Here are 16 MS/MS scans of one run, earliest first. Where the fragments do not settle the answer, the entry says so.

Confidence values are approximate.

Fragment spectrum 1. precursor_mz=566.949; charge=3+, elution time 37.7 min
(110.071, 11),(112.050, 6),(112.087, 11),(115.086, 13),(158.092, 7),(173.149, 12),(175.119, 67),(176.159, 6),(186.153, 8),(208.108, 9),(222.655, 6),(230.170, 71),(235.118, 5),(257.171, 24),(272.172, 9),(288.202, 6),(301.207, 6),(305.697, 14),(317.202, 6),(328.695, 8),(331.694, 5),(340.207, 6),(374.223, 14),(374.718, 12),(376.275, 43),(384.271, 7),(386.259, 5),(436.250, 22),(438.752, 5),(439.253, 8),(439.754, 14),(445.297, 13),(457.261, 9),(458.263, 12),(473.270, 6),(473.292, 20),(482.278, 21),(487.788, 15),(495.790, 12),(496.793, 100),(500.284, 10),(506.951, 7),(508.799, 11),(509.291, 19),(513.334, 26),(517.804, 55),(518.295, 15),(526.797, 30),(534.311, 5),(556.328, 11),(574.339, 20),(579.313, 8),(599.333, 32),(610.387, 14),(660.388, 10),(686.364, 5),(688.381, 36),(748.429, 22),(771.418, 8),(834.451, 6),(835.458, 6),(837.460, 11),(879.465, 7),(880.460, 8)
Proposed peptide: (tmt)-SGVTNM(ox)SS(ph)PHK(tmt) (0.95)
Mods: a TMT 6/10/11-plex tag on the N-terminus, oxidation on M6, phosphorylation on S8 and a TMT 6/10/11-plex tag on K11
Explained peaks:
- imm. H, 110.071
- cleaved tag, 230.170
- y2++, 257.171
- y3++, 305.697
- b1, 317.202
- y4-H3PO4++, 340.207
- b2, 374.223
- y1, 376.275
- a3, 445.297
- b3, 473.292
- y2, 513.334
- b4-H2O, 556.328
- b4, 574.339
- y3, 610.387
- a5, 660.388
- b5, 688.381
- b6-CH4SO, 771.418

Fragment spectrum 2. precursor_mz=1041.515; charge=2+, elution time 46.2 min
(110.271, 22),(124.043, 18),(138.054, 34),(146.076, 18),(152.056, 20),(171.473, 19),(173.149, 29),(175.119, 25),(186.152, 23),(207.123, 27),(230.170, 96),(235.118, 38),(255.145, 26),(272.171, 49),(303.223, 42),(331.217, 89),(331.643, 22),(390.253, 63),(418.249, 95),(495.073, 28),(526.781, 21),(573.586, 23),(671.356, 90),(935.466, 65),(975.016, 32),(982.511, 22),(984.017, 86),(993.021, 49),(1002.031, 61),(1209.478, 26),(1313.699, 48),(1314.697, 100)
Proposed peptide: (tmt)-TSPSS(ph)PAPLPHQEATPR (0.80); or (tmt)-TSPS(ph)SPAPLPHQEATPR (0.10)
Explained peaks, assuming the first:
- y1, 175.119
- internal PH-CO, 207.123
- cleaved tag, 230.170
- internal PH, 235.118
- y2-NH3, 255.145
- y2, 272.171
- a1, 303.223
- b1, 331.217
- a2, 390.253
- b2, 418.249
- b5-H3PO4, 671.356
- y8, 935.466
- y12, 1313.699

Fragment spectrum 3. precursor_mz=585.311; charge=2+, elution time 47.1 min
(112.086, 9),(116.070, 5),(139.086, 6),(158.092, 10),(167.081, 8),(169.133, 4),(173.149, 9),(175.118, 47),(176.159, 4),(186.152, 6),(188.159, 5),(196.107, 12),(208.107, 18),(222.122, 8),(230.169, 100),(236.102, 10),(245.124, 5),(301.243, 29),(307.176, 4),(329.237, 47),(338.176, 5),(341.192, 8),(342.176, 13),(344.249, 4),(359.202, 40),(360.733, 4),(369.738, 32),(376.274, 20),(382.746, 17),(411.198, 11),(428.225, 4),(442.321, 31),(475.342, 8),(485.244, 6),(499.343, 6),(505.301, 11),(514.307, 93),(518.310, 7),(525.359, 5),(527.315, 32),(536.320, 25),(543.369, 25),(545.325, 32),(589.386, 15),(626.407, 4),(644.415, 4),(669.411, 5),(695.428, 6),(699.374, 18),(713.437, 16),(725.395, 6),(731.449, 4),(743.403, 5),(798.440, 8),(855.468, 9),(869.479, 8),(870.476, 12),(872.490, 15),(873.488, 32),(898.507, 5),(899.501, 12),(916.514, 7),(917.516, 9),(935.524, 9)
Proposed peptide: (tmt)-VLTTS(ph)PSR (0.98)
Mods: a TMT 6/10/11-plex tag on the N-terminus and phosphorylation on S5
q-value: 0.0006
Explained peaks:
- imm. R-NH3, 112.086
- y1-NH3, 158.092
- y1, 175.118
- cleaved tag, 230.169
- y2-NH3, 245.124
- a1, 301.243
- b1, 329.237
- y3-H2O, 341.192
- y3-NH3, 342.176
- y3, 359.202
- y4-H3PO4, 428.225
- b2, 442.321
- b3-H2O, 525.359
- parent-H3PO4++, 536.320
- b3, 543.369
- b4-H2O, 626.407
- b4, 644.415
- b5-H3PO4, 713.437
- y7-H3PO4, 743.403

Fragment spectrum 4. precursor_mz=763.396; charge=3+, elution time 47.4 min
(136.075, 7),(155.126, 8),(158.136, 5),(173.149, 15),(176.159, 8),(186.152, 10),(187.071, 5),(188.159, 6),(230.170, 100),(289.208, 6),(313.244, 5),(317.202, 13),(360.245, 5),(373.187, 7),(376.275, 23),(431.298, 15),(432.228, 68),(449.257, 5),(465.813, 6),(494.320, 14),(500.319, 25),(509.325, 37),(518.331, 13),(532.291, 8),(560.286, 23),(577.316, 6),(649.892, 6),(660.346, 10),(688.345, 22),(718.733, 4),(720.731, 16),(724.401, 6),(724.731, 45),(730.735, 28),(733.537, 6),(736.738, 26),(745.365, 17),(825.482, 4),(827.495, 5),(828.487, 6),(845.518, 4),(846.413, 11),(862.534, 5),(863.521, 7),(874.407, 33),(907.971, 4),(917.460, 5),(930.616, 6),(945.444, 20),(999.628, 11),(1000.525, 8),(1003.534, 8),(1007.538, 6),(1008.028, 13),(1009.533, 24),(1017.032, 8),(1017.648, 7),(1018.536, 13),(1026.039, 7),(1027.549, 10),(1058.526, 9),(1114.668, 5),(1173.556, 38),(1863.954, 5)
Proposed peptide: (tmt)-SDQQGEALDSS(ph)QK(tmt)K(tmt) (0.98)
Mods: a TMT 6/10/11-plex tag on the N-terminus, phosphorylation on S11, a TMT 6/10/11-plex tag on K13 and a TMT 6/10/11-plex tag on K14
Explained peaks:
- internal GE, 187.071
- cleaved tag, 230.170
- a1, 289.208
- b1, 317.202
- y1, 376.275
- y3++, 431.298
- b2, 432.228
- y4-H3PO4++, 465.813
- y5-H3PO4++, 509.325
- a3, 532.291
- b3, 560.286
- a4, 660.346
- b4, 688.345
- parent-H3PO4+++, 730.735
- y2, 733.537
- b5, 745.365
- a6, 846.413
- b6, 874.407
- b13-H3PO4++, 907.971
- y4-H3PO4, 930.616
- b7, 945.444
- y5-H3PO4, 1017.648
- b8, 1058.526
- b9, 1173.556

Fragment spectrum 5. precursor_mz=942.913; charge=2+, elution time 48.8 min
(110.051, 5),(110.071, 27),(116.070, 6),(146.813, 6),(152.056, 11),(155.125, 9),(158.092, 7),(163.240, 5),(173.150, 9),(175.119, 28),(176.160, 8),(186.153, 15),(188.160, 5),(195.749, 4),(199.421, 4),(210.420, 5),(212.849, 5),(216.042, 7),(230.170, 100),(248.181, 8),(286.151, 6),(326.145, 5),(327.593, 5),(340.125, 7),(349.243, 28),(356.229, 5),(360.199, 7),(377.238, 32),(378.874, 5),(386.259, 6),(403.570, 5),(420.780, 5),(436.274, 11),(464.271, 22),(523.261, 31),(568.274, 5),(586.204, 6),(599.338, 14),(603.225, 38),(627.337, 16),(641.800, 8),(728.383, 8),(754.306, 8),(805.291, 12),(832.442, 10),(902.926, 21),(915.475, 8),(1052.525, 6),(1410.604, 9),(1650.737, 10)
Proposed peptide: (tmt)-FSYTSQHSDY(ph)GQR (0.40); or (tmt)-FSYTSQHS(ph)DYGQR (0.40); or (tmt)-FSYTS(ph)QHSDYGQR (0.20)
Explained peaks, assuming the first:
- imm. H, 110.071
- y1-NH3, 158.092
- y1, 175.119
- imm. Y(ph), 216.042
- cleaved tag, 230.170
- y2-NH3, 286.151
- internal HSD, 340.125
- a1, 349.243
- y3, 360.199
- b1, 377.238
- a2, 436.274
- b2, 464.271
- y4-NH3, 586.204
- a3, 599.338
- y4, 603.225
- b3, 627.337
- b9++, 641.800
- b4, 728.383
- b10-H2O++, 754.306
- y6, 805.291

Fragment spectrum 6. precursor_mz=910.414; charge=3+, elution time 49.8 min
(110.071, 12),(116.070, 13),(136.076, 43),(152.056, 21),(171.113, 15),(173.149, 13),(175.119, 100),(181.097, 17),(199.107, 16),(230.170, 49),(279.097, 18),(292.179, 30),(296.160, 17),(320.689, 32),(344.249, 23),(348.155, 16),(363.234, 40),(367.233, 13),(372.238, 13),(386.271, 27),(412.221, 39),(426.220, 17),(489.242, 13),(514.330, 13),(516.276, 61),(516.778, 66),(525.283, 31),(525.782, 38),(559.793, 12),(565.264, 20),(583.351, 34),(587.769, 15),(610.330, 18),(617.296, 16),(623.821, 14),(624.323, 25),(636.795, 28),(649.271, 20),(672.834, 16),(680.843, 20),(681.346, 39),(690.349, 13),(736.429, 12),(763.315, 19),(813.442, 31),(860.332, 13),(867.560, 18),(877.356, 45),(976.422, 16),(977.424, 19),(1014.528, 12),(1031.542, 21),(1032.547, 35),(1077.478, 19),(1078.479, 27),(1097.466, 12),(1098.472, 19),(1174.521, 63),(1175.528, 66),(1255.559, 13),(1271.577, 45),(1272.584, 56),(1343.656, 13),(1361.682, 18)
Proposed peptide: (tmt)-RQS(ph)GLYDSQNPPTVNNC(cam)AQDR (0.99)
Mods: a TMT 6/10/11-plex tag on the N-terminus, phosphorylation on S3 and carbamidomethylation on C17
Explained peaks:
- imm. Y, 136.076
- internal GL, 171.113
- y1, 175.119
- internal PT-H2O, 181.097
- internal PT, 199.107
- cleaved tag, 230.170
- internal YD, 279.097
- b3-H3PO4++, 292.179
- internal PPT, 296.160
- b4-H3PO4++, 320.689
- b1, 386.271
- internal PTVN, 412.221
- b5++, 426.220
- y4, 489.242
- b2, 514.330
- b7-H3PO4++, 516.276
- b7-H3PO4++ 13C, 516.778
- b8-H3PO4++, 559.793
- b7++, 565.264
- b3-H3PO4, 583.351
- y10++, 587.769
- b9-H3PO4++, 623.821
- y5, 649.271
- b10-H3PO4++, 680.843
- y6, 763.315
- y7-NH3, 860.332
- y7, 877.356
- y8, 976.422
- y8 13C, 977.424
- b7-H3PO4, 1031.542
- y9, 1077.478
- y10, 1174.521
- y10 13C, 1175.528
- y11, 1271.577
- y11 13C, 1272.584

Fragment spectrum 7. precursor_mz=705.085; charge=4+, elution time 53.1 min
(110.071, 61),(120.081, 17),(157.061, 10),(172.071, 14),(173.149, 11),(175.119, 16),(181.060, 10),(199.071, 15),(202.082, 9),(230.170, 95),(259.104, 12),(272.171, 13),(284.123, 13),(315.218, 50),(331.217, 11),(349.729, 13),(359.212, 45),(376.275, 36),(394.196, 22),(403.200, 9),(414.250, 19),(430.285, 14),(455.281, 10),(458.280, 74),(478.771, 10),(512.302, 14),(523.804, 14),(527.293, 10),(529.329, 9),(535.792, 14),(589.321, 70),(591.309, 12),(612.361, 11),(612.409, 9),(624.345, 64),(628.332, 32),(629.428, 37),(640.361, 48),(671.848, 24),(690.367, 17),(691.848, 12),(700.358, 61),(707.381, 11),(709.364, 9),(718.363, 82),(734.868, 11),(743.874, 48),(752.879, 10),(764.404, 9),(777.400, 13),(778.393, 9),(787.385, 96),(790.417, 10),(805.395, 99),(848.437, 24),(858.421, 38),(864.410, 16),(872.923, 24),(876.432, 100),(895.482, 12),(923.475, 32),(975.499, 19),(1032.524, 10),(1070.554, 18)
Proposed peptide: (tmt)-EVMESAVGNSSGSGQNEES(ph)PRK(tmt) (0.99)
Mods: a TMT 6/10/11-plex tag on the N-terminus, phosphorylation on S19 and a TMT 6/10/11-plex tag on K22
Explained peaks:
- internal GN, 172.071
- internal NS, 202.082
- cleaved tag, 230.170
- internal GNS, 259.104
- y3++, 315.218
- a1, 331.217
- y4-H3PO4++, 349.729
- b1, 359.212
- y1, 376.275
- y5-H3PO4++, 414.250
- a2, 430.285
- b2, 458.280
- y6-H3PO4++, 478.771
- y7-H3PO4++, 535.792
- b3, 589.321
- y9-H3PO4++, 628.332
- y3, 629.428
- y10-H3PO4++, 671.848
- a4, 690.367
- b4-H2O, 700.358
- b4, 718.363
- y12-H3PO4++, 743.874
- a5, 777.400
- b5-H2O, 787.385
- b5, 805.395
- a6, 848.437
- b6-H2O, 858.421
- y15-H3PO4++, 872.923
- b6, 876.432
- b7, 975.499
- b8, 1032.524

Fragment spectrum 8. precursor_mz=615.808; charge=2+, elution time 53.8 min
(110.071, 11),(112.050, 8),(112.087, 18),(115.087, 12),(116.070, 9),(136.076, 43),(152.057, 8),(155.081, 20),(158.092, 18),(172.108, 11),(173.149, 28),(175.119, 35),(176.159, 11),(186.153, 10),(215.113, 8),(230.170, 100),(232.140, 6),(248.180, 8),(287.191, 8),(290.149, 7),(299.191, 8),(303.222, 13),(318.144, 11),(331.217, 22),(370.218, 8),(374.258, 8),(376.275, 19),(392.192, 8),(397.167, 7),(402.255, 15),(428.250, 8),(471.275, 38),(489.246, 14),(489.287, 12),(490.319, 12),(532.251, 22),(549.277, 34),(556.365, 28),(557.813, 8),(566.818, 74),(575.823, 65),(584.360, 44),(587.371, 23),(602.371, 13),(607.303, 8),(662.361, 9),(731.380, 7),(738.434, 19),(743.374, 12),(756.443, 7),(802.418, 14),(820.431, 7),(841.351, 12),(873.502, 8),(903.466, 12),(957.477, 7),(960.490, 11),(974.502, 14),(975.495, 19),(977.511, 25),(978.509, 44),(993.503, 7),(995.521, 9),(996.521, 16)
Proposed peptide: (tmt)-TAS(ph)LPGYGR (0.99)
Mods: a TMT 6/10/11-plex tag on the N-terminus and phosphorylation on S3
Explained peaks:
- imm. R-NH3, 112.087
- imm. Y, 136.076
- y1-NH3, 158.092
- y1, 175.119
- y2-NH3, 215.113
- cleaved tag, 230.170
- y2, 232.140
- a1, 303.222
- internal PGY, 318.144
- b1, 331.217
- a2, 374.258
- b2, 402.255
- b3-H3PO4, 471.275
- y5-NH3, 532.251
- y5, 549.277
- parent-H3PO4++, 566.818
- b4-H3PO4, 584.360
- y6, 662.361
- y7-H3PO4, 731.380
- b6-H3PO4, 738.434
- y8-H3PO4, 802.418

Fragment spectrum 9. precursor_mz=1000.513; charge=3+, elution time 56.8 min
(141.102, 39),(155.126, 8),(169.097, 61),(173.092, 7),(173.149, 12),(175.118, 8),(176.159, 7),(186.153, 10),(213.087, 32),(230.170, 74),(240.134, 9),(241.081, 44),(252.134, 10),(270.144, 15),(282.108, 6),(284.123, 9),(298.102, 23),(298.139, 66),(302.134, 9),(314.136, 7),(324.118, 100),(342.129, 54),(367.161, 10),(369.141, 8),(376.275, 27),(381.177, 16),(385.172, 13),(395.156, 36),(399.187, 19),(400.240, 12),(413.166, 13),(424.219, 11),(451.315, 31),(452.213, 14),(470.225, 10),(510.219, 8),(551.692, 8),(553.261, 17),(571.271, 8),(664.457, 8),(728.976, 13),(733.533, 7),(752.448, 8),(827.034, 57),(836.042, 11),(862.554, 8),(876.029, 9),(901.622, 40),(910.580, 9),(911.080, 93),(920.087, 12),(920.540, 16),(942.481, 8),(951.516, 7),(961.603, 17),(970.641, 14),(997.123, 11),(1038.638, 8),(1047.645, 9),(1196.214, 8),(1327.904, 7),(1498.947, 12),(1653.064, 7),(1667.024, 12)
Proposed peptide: (ac)-S(ph)ETAPAETATPAPVEK(tmt)S(ph)PAK(tmt)K(tmt) (0.55); or (ac)-SET(ph)APAETATPAPVEK(tmt)S(ph)PAK(tmt)K(tmt) (0.40)
Explained peaks, assuming the first:
- cleaved tag, 230.170
- internal APA, 240.134
- b2-H3PO4, 241.081
- internal TAP-H2O, 252.134
- internal TAP, 270.144
- internal ETA-H2O, 284.123
- internal PAE, 298.139
- internal ETA, 302.134
- b3-H3PO4, 342.129
- y1, 376.275
- internal ETAP, 399.187
- b4-H3PO4, 413.166
- y4++, 451.315
- internal PAETA, 470.225
- b5-H3PO4, 510.219
- internal PAETAT, 571.271
- y6-H3PO4++, 664.457
- y7-H3PO4++, 728.976
- y2, 733.533
- y9-H3PO4++, 827.034
- y10-H3PO4++, 862.554
- y9++, 876.029
- y4, 901.622
- y11-H3PO4++, 911.080
- y12-H3PO4++, 961.603
- y5-H3PO4, 970.641
- y13-H3PO4++, 997.123
- y14-H3PO4++, 1047.645
- y17-H3PO4++, 1196.214
- y6-H3PO4, 1327.904
- y9-H3PO4, 1653.064

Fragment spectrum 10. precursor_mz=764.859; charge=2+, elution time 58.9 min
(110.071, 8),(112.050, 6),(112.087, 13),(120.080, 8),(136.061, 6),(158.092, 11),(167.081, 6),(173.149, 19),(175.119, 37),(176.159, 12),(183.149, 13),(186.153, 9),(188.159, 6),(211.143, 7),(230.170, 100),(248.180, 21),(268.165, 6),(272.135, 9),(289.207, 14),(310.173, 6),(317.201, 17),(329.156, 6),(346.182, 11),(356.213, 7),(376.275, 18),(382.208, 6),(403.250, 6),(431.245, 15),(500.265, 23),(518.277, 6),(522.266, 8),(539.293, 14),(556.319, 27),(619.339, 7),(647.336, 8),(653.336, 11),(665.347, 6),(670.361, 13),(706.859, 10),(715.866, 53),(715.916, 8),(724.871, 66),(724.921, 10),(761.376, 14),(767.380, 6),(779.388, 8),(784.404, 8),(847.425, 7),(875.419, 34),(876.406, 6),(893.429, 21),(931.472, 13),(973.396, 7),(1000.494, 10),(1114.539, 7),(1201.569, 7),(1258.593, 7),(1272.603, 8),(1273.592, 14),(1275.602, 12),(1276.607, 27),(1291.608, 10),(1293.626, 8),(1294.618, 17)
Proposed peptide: (tmt)-SNS(ph)FNNPLGNR (0.99)
Mods: a TMT 6/10/11-plex tag on the N-terminus and phosphorylation on S3
Explained peaks:
- imm. R-NH3, 112.087
- imm. F, 120.080
- y1-NH3, 158.092
- y1, 175.119
- internal PL-CO, 183.149
- internal PL, 211.143
- cleaved tag, 230.170
- internal PLG, 268.165
- y2-NH3, 272.135
- a1, 289.207
- b1, 317.201
- y3-NH3, 329.156
- y3, 346.182
- internal NPLG, 382.208
- a2, 403.250
- b2, 431.245
- b3-H3PO4, 500.265
- y5-NH3, 539.293
- y5, 556.319
- b4-H3PO4, 647.336
- y6-NH3, 653.336
- y6, 670.361
- parent-H3PO4++, 715.866
- b5-H3PO4, 761.376
- y7-NH3, 767.380
- y7, 784.404
- b6-H3PO4, 875.419
- y8, 931.472
- b6, 973.396
- y9-H3PO4, 1000.494
- y10-H3PO4, 1114.539

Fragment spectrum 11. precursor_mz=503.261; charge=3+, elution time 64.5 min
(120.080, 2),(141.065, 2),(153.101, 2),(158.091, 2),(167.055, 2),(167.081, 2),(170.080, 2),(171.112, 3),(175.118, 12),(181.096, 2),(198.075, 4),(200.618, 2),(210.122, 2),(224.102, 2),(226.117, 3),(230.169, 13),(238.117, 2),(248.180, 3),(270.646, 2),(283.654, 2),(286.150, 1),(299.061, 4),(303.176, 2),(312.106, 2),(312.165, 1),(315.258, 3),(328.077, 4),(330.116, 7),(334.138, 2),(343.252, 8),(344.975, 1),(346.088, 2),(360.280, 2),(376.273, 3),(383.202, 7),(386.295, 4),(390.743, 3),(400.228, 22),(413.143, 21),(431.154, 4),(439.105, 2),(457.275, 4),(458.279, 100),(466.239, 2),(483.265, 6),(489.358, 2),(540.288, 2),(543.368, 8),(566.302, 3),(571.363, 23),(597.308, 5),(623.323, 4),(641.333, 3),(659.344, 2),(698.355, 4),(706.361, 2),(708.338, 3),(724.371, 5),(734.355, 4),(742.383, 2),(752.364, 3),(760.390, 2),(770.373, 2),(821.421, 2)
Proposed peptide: (tmt)-LDIPTGTT(ph)PQR (0.75); or (tmt)-LDIPT(ph)GTTPQR (0.20)
Explained peaks, assuming the first:
- y1-NH3, 158.091
- y1, 175.118
- y3++, 200.618
- internal PQ, 226.117
- cleaved tag, 230.169
- y2-NH3, 286.150
- y2, 303.176
- a1, 315.258
- b1, 343.252
- y3-NH3, 383.202
- y3, 400.228
- b2, 458.279
- y4-H3PO4, 483.265
- a3, 543.368
- b3, 571.363
- y6-H3PO4, 641.333
- y7-H3PO4, 742.383

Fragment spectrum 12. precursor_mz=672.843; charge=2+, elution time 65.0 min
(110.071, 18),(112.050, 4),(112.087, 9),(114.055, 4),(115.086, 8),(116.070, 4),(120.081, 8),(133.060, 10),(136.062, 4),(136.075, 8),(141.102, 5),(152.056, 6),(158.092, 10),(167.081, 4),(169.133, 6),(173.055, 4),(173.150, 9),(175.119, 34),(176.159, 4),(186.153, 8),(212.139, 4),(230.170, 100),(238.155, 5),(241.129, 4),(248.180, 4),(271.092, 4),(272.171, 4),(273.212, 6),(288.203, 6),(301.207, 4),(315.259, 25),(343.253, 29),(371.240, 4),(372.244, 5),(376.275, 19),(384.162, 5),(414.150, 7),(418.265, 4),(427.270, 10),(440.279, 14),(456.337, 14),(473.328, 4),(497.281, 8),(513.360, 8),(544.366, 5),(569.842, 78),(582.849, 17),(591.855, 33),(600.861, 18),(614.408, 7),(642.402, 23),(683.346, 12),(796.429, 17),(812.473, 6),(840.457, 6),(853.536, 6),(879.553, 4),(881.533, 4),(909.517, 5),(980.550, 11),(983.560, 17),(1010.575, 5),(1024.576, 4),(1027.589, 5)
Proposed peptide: (tmt)-ILGETS(ph)LM(ox)R (0.70); or (tmt)-ILGET(ph)SLM(ox)R (0.30)
Explained peaks, assuming the first:
- imm. R-NH3, 112.087
- y1-NH3, 158.092
- y1, 175.119
- cleaved tag, 230.170
- a1, 315.259
- b1, 343.253
- y3-CH4SO, 371.240
- b2, 456.337
- b3, 513.360
- a4, 614.408
- b4, 642.402
- b6-H3PO4, 812.473

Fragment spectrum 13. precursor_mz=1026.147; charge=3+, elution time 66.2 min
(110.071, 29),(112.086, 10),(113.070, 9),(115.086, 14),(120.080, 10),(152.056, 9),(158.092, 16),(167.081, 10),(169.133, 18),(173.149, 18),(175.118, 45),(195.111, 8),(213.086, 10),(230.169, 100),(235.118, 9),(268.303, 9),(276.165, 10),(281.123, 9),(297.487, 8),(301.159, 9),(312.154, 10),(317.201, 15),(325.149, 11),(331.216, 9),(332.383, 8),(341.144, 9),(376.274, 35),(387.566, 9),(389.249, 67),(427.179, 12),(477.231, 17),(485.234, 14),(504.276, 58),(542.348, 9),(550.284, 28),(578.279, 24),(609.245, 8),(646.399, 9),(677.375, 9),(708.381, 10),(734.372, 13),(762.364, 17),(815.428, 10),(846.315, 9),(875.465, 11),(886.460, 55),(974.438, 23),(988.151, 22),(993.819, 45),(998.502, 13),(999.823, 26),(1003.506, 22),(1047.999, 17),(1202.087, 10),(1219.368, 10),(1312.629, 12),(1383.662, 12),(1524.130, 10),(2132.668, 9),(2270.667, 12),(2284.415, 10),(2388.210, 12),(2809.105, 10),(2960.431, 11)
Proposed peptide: (tmt)-SC(cam)TPSPDQISHRAS(ph)LEDAPVDDLTR (0.95)
Mods: a TMT 6/10/11-plex tag on the N-terminus, carbamidomethylation on C2 and phosphorylation on S14
Explained peaks:
- imm. H, 110.071
- imm. R-NH3, 112.086
- y1-NH3, 158.092
- y1, 175.118
- cleaved tag, 230.169
- y2, 276.165
- internal PVD, 312.154
- b1, 317.201
- internal PDQ, 341.144
- y3, 389.249
- internal PVDD, 427.179
- b2, 477.231
- y4, 504.276
- a3, 550.284
- b3, 578.279
- a5, 734.372
- b5, 762.364
- y7, 815.428
- y8, 886.460
- b7, 974.438
- y12-H3PO4, 1312.629
- y13-H3PO4, 1383.662

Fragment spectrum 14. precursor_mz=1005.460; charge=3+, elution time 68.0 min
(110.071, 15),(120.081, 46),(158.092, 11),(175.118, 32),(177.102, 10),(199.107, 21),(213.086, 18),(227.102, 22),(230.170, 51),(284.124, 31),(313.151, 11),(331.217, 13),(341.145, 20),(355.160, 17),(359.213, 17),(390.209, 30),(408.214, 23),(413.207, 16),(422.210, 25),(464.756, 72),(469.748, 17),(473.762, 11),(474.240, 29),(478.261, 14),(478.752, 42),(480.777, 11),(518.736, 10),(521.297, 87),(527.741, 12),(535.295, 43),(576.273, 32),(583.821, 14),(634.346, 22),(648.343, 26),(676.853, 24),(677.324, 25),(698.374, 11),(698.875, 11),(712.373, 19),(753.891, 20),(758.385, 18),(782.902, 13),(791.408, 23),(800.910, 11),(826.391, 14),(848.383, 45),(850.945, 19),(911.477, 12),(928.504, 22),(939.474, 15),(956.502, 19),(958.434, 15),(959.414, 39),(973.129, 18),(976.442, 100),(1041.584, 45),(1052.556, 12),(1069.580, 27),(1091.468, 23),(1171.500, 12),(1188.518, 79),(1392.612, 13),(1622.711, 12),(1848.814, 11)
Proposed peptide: (tmt)-EDSRGS(ph)LIPEGATGFPDQGNTGENTR (0.60); or (tmt)-EDS(ph)RGSLIPEGATGFPDQGNTGENTR (0.35)
Explained peaks, assuming the first:
- imm. F, 120.081
- y1-NH3, 158.092
- y1, 175.118
- internal PE-CO, 199.107
- internal PD, 213.086
- internal PE, 227.102
- cleaved tag, 230.170
- internal PEG, 284.124
- a1, 331.217
- internal PDQ, 341.145
- internal PEGA, 355.160
- b1, 359.213
- y3, 390.209
- b6-H3PO4++, 422.210
- b2, 474.240
- b7-H3PO4++, 478.752
- b7-H2O++, 518.736
- b7++, 527.741
- b8-H3PO4++, 535.295
- y5, 576.273
- b9-H3PO4++, 583.821
- b10-H3PO4++, 648.343
- b11-H3PO4++, 676.853
- y6, 677.324
- b12-H3PO4++, 712.373
- b14-H3PO4++, 791.408
- y8, 848.383
- b7-H3PO4, 956.502
- y9-H2O, 958.434
- y9-NH3, 959.414
- y9, 976.442
- b8-H3PO4, 1069.580
- y10, 1091.468
- y11-NH3, 1171.500
- y11, 1188.518
- y13, 1392.612

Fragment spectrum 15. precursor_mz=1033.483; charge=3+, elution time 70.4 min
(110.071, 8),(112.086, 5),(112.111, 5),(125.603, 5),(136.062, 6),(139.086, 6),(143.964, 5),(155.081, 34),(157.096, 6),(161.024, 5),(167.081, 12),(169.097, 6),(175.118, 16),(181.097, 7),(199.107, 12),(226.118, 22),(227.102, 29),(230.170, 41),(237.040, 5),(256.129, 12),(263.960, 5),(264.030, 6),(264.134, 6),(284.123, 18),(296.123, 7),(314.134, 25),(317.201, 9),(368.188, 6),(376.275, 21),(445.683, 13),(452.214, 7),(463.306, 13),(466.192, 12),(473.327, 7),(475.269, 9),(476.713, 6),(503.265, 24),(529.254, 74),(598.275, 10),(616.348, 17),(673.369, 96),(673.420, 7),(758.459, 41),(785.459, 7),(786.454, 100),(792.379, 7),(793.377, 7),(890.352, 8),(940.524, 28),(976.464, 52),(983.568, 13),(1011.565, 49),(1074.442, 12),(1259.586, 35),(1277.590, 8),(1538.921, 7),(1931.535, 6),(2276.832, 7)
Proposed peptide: (tmt)-SGELGLPGAPESSTASAPGEPSPPS(ph)PPC(cam)R (0.90)
Mods: a TMT 6/10/11-plex tag on the N-terminus, phosphorylation on S25 and carbamidomethylation on C28
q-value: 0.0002
Explained peaks:
- imm. R-NH3, 112.086
- internal PG, 155.081
- internal AP, 169.097
- y1, 175.118
- internal PE-CO, 199.107
- internal PGA, 226.118
- internal PE, 227.102
- cleaved tag, 230.170
- internal SAP, 256.129
- internal PGE, 284.123
- internal PES-H2O, 296.123
- internal PES, 314.134
- b1, 317.201
- y7++, 445.683
- internal PGAPE, 452.214
- a3, 475.269
- b3, 503.265
- y4, 529.254
- y5-H3PO4, 598.275
- b4, 616.348
- b5, 673.369
- a6, 758.459
- b6, 786.454
- y7-H3PO4, 792.379
- y7, 890.352
- b8, 940.524
- y9-H3PO4, 976.464
- a9, 983.568
- b9, 1011.565
- y9, 1074.442
- y12-H3PO4, 1259.586

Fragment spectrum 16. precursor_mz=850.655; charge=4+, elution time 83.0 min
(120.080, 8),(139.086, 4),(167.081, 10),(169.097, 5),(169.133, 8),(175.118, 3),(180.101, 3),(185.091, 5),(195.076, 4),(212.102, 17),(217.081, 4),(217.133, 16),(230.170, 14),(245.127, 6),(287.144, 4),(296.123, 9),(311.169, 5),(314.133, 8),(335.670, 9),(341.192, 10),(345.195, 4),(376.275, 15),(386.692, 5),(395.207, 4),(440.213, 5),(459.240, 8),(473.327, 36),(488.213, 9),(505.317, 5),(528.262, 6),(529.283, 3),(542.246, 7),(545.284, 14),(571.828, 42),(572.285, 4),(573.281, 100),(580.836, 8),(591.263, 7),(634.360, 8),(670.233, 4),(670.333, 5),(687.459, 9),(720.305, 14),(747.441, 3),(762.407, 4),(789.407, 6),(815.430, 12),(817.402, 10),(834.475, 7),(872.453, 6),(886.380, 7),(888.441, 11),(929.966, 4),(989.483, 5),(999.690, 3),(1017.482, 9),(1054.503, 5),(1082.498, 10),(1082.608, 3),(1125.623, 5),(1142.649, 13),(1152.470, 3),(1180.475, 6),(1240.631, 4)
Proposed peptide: (tmt)-DGGNPFAEPSELDNPFQDPAVIQHRPS(ph)R (0.99)
Mods: a TMT 6/10/11-plex tag on the N-terminus and phosphorylation on S27
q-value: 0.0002
Explained peaks:
- imm. F, 120.080
- internal PS-H2O, 167.081
- internal PA, 169.097
- y1, 175.118
- internal PS, 185.091
- internal NP, 212.102
- internal SE, 217.081
- internal PF-CO, 217.133
- cleaved tag, 230.170
- internal PF, 245.127
- internal EPS-H2O, 296.123
- internal EPS, 314.133
- y3-H3PO4, 341.192
- b1, 345.195
- internal LDNP, 440.213
- b3, 459.240
- internal PFQD, 488.213
- y8-NH3++, 528.262
- internal PSELD, 542.246
- a4, 545.284
- y10-H3PO4++, 571.828
- y9++, 572.285
- b4, 573.281
- y5-H3PO4, 634.360
- b5, 670.333
- y6-H3PO4, 762.407
- a6, 789.407
- y14-H3PO4++, 815.430
- b6, 817.402
- y15-H3PO4++, 872.453
- b7, 888.441
- y16-H3PO4++, 929.966
- a8, 989.483
- b8, 1017.482
- y10-H3PO4, 1142.649
- y10, 1240.631

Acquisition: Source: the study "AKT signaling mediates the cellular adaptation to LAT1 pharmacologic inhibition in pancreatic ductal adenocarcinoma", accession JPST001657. The sample derives from Homo sapiens. Cleaved with trypsin. Measured on Q Exactive.